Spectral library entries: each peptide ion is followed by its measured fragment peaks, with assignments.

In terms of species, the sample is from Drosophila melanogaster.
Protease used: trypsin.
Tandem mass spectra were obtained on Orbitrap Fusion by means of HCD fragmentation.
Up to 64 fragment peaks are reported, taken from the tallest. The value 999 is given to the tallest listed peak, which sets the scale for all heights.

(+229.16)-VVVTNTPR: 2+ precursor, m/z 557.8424
230.170, 999 = cleaved tag
175.119, 651 = y1
393.233, 345
376.275, 315
158.092, 289 = y1-NH3
957.545, 269
255.145, 269 = y2-NH3
957.439, 259
956.543, 215
956.441, 202
428.307, 199 = b2
333.188, 195
329.238, 195 = b1
136.076, 187
169.061, 187
786.446, 178 = y7
782.392, 176
527.375, 174 = b3
960.448, 170
227.102, 167
113.071, 159
491.303, 157
542.256, 153
365.238, 151
722.346, 144
742.463, 140 = b5
628.422, 136 = b4
960.551, 134
116.071, 132
301.243, 131 = a1
112.087, 119 = imm(R-NH3)
115.087, 118
272.171, 116 = y2
535.829, 114
959.450, 113
188.159, 113
475.345, 109
959.553, 106
885.410, 105
590.371, 101
186.087, 94
110.071, 91
199.107, 85
176.160, 85
314.134, 83
869.425, 81
754.396, 78
528.300, 76
610.412, 74 = b4-H2O
186.153, 69
229.129, 69
156.077, 67
885.515, 67
685.482, 67
912.522, 66
687.378, 63 = y6
307.140, 63
141.066, 62
316.161, 62
159.076, 61
224.103, 58
588.310, 56 = y5
140.082, 54
851.413, 52
Estimated probability: 0.99

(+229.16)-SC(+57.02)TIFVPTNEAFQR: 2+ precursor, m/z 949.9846
230.170, 999 = cleaved tag
110.071, 766
838.432, 718 = b5
691.364, 595 = b4
963.468, 587 = y8 M+1
937.501, 583 = b6
578.280, 562 = b3
962.471, 555 = y8
175.119, 531 = y1
227.964, 510
791.385, 460
1741.833, 366
790.883, 360
1744.839, 314
726.852, 311
1114.559, 299
686.367, 289
1423.739, 272
904.947, 250
969.469, 246
816.413, 242
289.207, 241 = a1
521.282, 230 = y4
663.372, 229 = a4
120.081, 229 = imm(F)
661.829, 228
550.286, 222 = a3
815.410, 222
735.869, 217
648.334, 203
1208.604, 200 = y10
317.202, 186 = b1
477.233, 185 = b2
847.926, 184
1186.596, 175
158.092, 168 = y1-NH3
243.109, 166
1583.774, 159
1185.601, 159
1322.686, 155 = y11 M+1
286.151, 154 = y2-NH3
968.968, 152
904.442, 151
173.149, 149
442.194, 146 = internal PTNE
1491.383, 144
1670.790, 139
1321.692, 137 = y11
847.426, 133
928.490, 131
1054.016, 130
535.255, 128
513.231, 126 = internal PTNEA
159.076, 122
1555.424, 117
563.311, 116
116.404, 115
1146.974, 113
281.987, 108
578.245, 108
1829.375, 107
1064.087, 107
450.244, 105 = y3
297.826, 105
Estimated probability: 0.99

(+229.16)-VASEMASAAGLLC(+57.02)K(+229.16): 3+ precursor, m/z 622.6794
616.350, 999 = b4
536.306, 814 = y2
747.391, 644 = b5
649.390, 549 = y3
230.170, 466 = cleaved tag
376.276, 436 = y1
887.452, 356 = b7-H2O
227.964, 355
444.228, 319 = internal GLLC(+57.02)
1104.552, 286 = b10
818.430, 268 = b6
819.497, 238 = y5
120.081, 182
272.106, 173
329.238, 137 = b1
479.747, 128
110.071, 125
453.232, 120
719.396, 119 = a5
1233.237, 116
905.462, 106 = b7
1555.488, 105
374.198, 96
976.500, 92 = b8
207.824, 90
252.817, 90
598.336, 89 = b4-H2O
125.191, 87
465.142, 86
588.353, 86 = a4
187.699, 86
124.929, 85
164.293, 85
183.541, 84
118.342, 81
121.342, 77
182.864, 76
110.345, 73
115.087, 73
Estimated probability: 0.99